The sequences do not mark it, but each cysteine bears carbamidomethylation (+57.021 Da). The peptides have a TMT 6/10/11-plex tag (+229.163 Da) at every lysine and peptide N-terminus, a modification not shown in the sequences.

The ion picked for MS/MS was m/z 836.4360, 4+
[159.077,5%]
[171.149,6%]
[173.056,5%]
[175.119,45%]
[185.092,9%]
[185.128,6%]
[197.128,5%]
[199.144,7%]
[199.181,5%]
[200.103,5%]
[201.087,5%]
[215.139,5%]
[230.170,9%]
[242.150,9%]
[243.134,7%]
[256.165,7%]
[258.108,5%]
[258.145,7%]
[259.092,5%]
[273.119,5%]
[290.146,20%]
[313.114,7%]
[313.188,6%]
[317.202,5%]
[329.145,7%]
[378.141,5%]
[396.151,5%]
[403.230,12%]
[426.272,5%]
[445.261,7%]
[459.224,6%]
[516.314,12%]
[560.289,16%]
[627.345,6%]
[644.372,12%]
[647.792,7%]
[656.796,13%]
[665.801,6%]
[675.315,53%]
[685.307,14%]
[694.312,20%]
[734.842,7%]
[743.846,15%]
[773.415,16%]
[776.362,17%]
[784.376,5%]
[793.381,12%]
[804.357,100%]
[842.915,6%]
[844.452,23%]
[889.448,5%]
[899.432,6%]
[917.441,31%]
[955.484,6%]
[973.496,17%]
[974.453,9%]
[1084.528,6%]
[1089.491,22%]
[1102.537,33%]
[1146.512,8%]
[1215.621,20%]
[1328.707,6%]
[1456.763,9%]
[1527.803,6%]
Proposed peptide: SQDDEIGDGTTGVVVLAGALLEEAEQLLDR
Certainty: almost certain, 99%
Runners-up: none in contention
Chemical formula: C139[13C]4H237N36[15N]O54; Monoisotopic mass: 3341.7041 Da; Precursor mass error: +3.2 ppm; Bonds covered: 21 of 29; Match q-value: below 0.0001; Protein match: T-complex protein 1 subunit epsilon (CCT5, P48643); Position in protein: 97-126
Marked peaks: 175.119 -> y1 +R, 290.146 -> y2 +D, 403.230 -> y3 +L, 516.314 -> y4 +L, 644.372 -> y5 +Q, 773.415 -> y6 +E, 844.452 -> y7 +A, 973.496 -> y8 +E, 1102.537 -> y9 +E, 1215.621 -> y10 +L, 1328.707 -> y11 +L, 1456.763 -> y13 +GA, 1527.803 -> y14 +A, 317.202 -> b1 +S, 445.261 -> b2 +Q, 560.289 -> b3 +D, 675.315 -> b4 +D, 804.357 -> b5 +E, 917.441 -> b6 +I, 1089.491 -> b8 +GD, 1146.512 -> b9 +G, 273.119 -> y2-NH3, 627.345 -> y5-NH3, 955.484 -> y8-H2O, 1084.528 -> y9-H2O, 899.432 -> b6-H2O, 776.362 -> a5, 889.448 -> a6, 159.077 -> int GT, 171.149 -> int VV-CO, 173.056 -> int GD, 185.128 -> int LA, 199.144 -> int VV, 200.103 -> int AGA, 201.087 -> int EA, 215.139 -> int EI-CO, 242.150 -> int QL, 243.134 -> int EI, 256.165 -> int GVV, 258.108 -> int EQ, 258.145 -> int TGV, 259.092 -> int EE, 313.188 -> int LAGA, 329.145 -> int AEQ, 230.170 -> whole tag

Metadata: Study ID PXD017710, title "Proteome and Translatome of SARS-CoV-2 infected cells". Sample organism: Homo sapiens. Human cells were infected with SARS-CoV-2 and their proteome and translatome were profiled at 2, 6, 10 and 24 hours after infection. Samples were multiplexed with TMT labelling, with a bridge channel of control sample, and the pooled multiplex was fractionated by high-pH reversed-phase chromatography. Sample conditions: run type: fraction series; material: cells; fraction: 4. Protease: trypsin. MS instrument: Q Exactive HF | fragmentation: HCD.